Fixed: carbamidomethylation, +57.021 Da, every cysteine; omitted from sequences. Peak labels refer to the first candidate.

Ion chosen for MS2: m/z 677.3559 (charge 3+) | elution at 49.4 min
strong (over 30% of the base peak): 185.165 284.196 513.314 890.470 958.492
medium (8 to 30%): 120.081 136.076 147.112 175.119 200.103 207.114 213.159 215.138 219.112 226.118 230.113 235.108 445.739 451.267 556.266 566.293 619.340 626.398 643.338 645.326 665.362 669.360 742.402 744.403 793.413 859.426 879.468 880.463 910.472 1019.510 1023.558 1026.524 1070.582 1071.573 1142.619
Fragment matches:
y1: 175.12
y3: 451.27
y4: 566.29
y5: 665.36
y6: 793.41
y7: 890.47
y7(2+): 445.74
y8: 1019.51
b2: 200.10
b5: 556.27
b6: 669.36
b8-H2O: 880.46
immonium Y: 136.08
Proposed sequence: AQQEVLQTLEPQVDYLR
Certainty: 99%
Calculated monoisotopic mass: 2029.0480 Da | Error: -1.1 ppm | Bond coverage: 10 of 16 | Protein: Microtubule actin crosslinking factor 1 (MACF1, A0AAA9T0L5) | Observed mass: 2029.046 Da | Order not shown by the fragments: A1-Q2, Q3-V5, Q7-L9, Y15-L16
Probable second peptide in the scan: LVAIVDVIDQNR/2 at m/z 677.89, with b2 213.16, b3 284.20, y5 645.33, y6 744.40, y7 859.43, y8 958.49, y9 1071.57, y10 1142.62

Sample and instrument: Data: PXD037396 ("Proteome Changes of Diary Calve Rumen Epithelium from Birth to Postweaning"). The sample material stems from Bos taurus. Sample details: strain: Holstein; material: rumen epithelium. The protease here was trypsin. MS instrument: Q Exactive HF | fragmentation: HCD.